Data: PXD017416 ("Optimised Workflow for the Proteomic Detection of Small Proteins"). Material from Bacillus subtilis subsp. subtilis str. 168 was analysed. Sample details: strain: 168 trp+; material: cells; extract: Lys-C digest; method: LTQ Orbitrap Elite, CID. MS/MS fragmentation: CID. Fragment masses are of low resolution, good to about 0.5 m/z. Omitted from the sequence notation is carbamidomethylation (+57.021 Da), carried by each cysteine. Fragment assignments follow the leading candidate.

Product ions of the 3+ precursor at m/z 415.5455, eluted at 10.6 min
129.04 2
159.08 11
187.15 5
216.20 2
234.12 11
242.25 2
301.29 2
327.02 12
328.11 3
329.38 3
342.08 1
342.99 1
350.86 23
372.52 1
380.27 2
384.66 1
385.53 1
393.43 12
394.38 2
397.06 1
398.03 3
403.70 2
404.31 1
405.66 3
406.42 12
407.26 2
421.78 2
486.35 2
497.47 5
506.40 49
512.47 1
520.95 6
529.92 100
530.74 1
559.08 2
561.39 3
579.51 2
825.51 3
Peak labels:
- 234.12: y2 +SK
- 529.92: y9^2+
- 187.15: b2 +SV
- 506.40: b9^2+
- 129.04: y1-18
- 825.51: y7-17
- 520.95: y9-18^2+
- 497.47: b9-18^2+
- 159.08: a2
Rank 1: SVSEHSIRDSK [almost certain]
PTMs: none
Chemical formula: C50H85N17O20
Precursor error: -0.8 ppm
Matched intensity: 65%
Backbone bonds with an ion: 2 of 10
From protein: Uncharacterized HTH-type transcriptional regulator YkoM (ykoM, O34949)
Location: 27-37
Taxon: Bacillus subtilis
Neutral mass: 1243.615 Da